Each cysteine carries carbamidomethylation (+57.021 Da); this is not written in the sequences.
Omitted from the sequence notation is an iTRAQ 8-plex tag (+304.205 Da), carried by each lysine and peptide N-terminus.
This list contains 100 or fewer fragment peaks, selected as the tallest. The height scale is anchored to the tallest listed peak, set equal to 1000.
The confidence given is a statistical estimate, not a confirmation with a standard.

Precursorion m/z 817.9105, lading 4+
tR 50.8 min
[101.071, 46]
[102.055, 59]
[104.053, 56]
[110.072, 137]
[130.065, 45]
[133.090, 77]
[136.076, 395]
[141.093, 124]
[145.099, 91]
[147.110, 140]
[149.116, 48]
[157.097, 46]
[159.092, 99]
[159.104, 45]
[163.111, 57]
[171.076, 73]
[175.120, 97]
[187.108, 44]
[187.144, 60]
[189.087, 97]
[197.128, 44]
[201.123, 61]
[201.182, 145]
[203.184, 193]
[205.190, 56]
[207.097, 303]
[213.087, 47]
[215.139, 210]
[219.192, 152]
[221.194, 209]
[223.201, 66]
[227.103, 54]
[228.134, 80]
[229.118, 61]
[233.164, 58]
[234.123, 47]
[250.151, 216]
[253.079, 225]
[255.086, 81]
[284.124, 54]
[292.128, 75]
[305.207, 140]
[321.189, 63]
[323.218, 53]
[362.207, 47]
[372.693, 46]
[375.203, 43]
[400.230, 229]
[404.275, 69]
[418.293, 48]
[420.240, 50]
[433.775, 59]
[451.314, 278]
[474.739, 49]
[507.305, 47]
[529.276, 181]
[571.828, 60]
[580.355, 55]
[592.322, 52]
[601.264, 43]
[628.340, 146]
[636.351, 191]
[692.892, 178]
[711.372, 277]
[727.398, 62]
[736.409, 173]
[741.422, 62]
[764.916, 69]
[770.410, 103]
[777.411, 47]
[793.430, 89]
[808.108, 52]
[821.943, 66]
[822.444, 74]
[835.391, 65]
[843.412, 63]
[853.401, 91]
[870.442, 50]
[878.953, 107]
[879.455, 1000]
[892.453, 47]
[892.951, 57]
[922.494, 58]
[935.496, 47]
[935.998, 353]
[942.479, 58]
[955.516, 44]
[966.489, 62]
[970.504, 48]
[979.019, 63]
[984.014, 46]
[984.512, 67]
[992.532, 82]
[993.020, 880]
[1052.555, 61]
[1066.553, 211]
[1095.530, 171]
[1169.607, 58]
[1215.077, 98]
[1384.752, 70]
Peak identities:
175.120  y1+ +R
400.230  y4+ +GPA
529.276  y5+ +E
628.340  y6+ +V
741.422  y7+ +L
955.516  y9+ +DV
1169.607  y11+ +DV
892.453  y17++
592.322  b3+ +GTE
853.401  b5+ +CT
966.489  b6+ +L
1095.530  b7+ +E
1215.077  b19++
362.207  y7-H2O++
835.391  b5-H2O+
101.071  Q immonium
102.055  E immonium
110.072  H immonium
136.076  Y immonium
892.951  y17++ M+1
Peptide candidates:
  GTECTLEYQVVTGGHYDVDVLVEGPAR	very strong
Modified residues: only the fixed ones | Calculated monoisotopic mass: 3267.6025 Da | Share of listed intensity explained: 19% | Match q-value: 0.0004 | Protein: Transmembrane emp24 domain-containing protein 7 (C7M84_007700, A0A3R7QBM8) | Location: 42-68 | Taxon: Penaeus vannamei | Neutral mass: 3267.613 Da | Order not fixed by the main ion series: G1-E3, C4-T5, Y8-V10, V11-Y16, D17-V18, G24-A26

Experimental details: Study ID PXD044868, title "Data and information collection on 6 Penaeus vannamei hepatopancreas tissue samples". Derived from Penaeus vannamei. Recorded for this sample: material: hepatopancreas; treatment: white spot syndrome virus infection; time: 12 h post infection. Enzyme: trypsin. Instrument for these spectra: Q Exactive HF.